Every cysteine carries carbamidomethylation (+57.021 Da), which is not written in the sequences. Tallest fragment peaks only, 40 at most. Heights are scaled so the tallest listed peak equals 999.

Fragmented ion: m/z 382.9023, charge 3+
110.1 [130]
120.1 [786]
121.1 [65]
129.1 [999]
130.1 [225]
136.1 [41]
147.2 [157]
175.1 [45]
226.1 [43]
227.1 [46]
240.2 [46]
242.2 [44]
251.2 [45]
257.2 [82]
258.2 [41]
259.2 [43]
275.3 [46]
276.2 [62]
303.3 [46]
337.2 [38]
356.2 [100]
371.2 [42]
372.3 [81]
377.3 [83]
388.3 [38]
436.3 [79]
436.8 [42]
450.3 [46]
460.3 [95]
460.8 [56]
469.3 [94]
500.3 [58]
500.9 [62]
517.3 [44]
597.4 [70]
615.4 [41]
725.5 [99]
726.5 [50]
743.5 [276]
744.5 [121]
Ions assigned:
120.1 Imm-F
129.1 y1-H2O
147.2 y1
251.2 b4(2+)
257.2 y2-H2O
275.3 y2
276.2 b2
372.3 y6(2+)
377.3 precursor-H2O(3+)
388.3 y3
436.3 y7(2+)
517.3 y4
725.5 y6-H2O
743.5 y6
744.5 y6 iso1
ID: FKKPEELKK, probability 99%
Intensity explained: 65%; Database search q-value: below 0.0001; Protein: Uncharacterized protein (Nmar_0045, A9A536); Residues: 23-31; Taxon: Nitrosopumilus maritimus; Neutral mass: 1145.685 Da

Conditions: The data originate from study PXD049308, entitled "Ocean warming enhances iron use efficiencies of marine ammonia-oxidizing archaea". Species of origin: Nitrosopumilus maritimus SCM1. The sample: strain: SCM1; material: whole cells; medium: trace metal clean medium with 1 mM ammonia. Proteins were subjected to digestion with trypsin. The instrument was Orbitrap Fusion. MS2 resolution: low (0.5 m/z tolerance).